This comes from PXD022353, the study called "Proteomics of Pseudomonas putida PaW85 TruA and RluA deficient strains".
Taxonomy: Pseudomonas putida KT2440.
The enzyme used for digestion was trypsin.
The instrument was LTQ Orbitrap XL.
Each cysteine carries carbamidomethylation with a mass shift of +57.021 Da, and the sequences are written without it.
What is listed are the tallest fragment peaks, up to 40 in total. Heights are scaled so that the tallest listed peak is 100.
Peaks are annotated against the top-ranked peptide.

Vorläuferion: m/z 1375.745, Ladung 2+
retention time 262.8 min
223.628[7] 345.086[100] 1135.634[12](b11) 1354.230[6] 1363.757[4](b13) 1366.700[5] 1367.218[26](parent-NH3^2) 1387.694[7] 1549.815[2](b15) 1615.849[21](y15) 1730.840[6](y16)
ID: AGRPLLIVAEDVEGEALATLVVNNMR
Estimated probability: 0.60
Precursor neutral mass: 2749.475 Da